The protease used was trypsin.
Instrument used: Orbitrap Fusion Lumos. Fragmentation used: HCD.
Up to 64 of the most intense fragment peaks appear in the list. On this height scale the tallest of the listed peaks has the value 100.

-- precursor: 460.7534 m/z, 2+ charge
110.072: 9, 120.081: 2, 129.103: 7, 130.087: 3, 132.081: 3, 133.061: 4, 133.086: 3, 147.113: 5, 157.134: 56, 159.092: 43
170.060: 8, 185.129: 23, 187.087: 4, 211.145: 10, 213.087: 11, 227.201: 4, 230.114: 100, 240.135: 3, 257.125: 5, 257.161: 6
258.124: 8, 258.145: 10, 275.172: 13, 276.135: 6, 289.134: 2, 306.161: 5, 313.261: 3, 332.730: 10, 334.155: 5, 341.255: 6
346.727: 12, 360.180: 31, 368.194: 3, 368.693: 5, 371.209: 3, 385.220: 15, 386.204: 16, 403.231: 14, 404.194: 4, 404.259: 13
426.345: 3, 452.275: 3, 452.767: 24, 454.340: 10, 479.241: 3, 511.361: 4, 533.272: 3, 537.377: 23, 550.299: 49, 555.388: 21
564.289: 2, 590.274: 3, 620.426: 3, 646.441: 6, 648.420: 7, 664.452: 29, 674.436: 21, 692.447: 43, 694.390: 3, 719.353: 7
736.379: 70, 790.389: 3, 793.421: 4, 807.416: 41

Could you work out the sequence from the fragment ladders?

For the precursor at m/z 460.7534 in charge state 2+, the neutral mass is 919.492 Da.

y-ion ladder, read starting at the C-terminus, from H2O plus a proton (19.018):
y1 147.113: +128.095 = K
y2 275.172: +128.059 = Q
y3 403.231: +128.059 = Q
y4 550.299: +147.068 = F
y5 736.379: +186.080 = W
y6 807.416: +71.037 = A
The last y ion falls 113.08 short of MH+, which corresponds to L/I

b series, N-terminal end first, starting from the mass of a proton (1.007):
b2 185.129: +184.122 = maybe A + L/I; order not shown
b3 371.209: +186.080 = W

The peptide that matches is LAWFQQK, with a calculated mass of 919.492 Da. The masses do not tell L from I, so that choice is not read from the ladders.

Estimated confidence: secure, 99%
Peaks accounted for: 147.113 y1; 275.172 y2; 403.231 y3; 550.299 y4; 736.379 y5; 368.693 y5(2+); 807.416 y6; 185.129 b2; 371.209 b3; 129.103 y1-18; 130.087 y1-17; 257.161 y2-18; 258.145 y2-17; 385.220 y3-18; 386.204 y3-17; 533.272 y4-17; 719.353 y5-17; 360.180 y5-17(2+); 790.389 y6-17; 157.134 a2; 257.125 int. QQ; 258.124 int. AW; 276.135 int. FQ; 306.161 int. WF-28; 334.155 int. WF; 404.194 int. FQQ; 590.274 int. WFQQ; 120.081 immonium F; 159.092 immonium W